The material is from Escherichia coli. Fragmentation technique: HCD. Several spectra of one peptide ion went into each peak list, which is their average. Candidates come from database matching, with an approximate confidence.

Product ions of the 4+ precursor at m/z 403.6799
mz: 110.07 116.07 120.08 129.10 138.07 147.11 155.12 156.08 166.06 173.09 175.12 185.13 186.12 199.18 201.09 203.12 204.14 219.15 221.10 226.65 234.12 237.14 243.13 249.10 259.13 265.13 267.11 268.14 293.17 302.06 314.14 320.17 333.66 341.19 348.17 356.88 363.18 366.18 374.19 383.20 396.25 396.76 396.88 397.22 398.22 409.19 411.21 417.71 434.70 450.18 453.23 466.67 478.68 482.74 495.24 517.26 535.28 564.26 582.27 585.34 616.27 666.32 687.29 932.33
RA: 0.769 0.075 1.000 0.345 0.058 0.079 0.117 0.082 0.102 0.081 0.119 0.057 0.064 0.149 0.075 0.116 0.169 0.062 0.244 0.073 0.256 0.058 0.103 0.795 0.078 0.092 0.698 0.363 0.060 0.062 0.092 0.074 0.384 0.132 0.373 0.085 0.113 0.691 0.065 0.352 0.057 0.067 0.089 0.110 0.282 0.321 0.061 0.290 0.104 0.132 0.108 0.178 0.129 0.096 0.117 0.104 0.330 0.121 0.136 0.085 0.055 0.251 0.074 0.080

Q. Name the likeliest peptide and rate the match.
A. EHVFCAC(cam)VMHGHGK (confidence 0.99)

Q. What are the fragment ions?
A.
mz,ion
147.11,y_1
204.14,y_2
341.19,y_3
398.22,y_4
535.28,y_5
268.14,y_5^2+
666.32,y_6
333.66,y_6^2+
383.20,y_7^2+
267.11,b_2
366.18,b_3
616.27,b_5
687.29,b_6
129.10,y_1-H2O
186.12,y_2-H2O
249.10,b_2-H2O
348.17,b_3-H2O
495.24,b_4-H2O
237.14,int. HV
110.07,immonium H
120.08,immonium F

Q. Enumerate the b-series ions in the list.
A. b2, b3, b5 and b6.

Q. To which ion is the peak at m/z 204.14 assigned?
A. m/z 204.14 represents y_2, namely the last 2 residues (GK), charge 1+.